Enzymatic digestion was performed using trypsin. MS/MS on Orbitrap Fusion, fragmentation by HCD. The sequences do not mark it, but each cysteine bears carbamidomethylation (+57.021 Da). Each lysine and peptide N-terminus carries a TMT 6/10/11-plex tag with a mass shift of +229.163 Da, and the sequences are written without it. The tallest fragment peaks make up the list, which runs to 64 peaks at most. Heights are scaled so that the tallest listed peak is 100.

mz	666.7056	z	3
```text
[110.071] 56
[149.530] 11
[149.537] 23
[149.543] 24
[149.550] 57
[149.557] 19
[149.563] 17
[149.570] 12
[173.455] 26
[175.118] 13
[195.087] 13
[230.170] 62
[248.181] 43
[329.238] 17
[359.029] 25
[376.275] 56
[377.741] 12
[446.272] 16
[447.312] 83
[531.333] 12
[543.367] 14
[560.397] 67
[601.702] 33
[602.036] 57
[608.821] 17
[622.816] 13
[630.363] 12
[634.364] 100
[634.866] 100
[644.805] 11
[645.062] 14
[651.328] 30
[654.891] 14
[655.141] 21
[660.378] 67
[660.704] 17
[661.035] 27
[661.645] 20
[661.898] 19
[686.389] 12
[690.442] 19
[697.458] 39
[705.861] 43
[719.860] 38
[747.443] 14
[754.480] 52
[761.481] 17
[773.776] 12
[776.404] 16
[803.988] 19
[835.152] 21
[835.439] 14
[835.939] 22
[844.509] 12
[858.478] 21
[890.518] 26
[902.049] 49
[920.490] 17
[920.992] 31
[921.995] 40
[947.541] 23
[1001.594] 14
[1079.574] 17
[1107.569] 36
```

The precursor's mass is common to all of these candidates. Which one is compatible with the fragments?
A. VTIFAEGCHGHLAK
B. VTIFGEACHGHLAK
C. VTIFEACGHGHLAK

Select A (VTIFAEGCHGHLAK). The b and y ions that match come to 19 for A, 17 for B and 17 for C.

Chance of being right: 0.99
Fragment ions: 447.312 (y2+) | 560.397 (y3+) | 230.170 (cleaved tag) | 376.275 (y1+) | 110.071 (immonium H) | 754.480 (y5+) | 697.458 (y4+) | 719.860 (b11++) | 1107.569 (b8+) | 651.328 (b10++) | 661.035 (precursor-NH3+++) | 890.518 (b6+) | 947.541 (b7+) | 835.939 (y13++ M+1) | 690.442 (b4+) | 1079.574 (a8+) | 660.704 (precursor-H2O+++) | 761.481 (b5+) | 329.238 (b1+) | 776.404 (b12++) | 446.272 (y6++) | 835.439 (y13++) | 543.367 (b3+) | 622.816 (b9++) | 377.741 (y5++)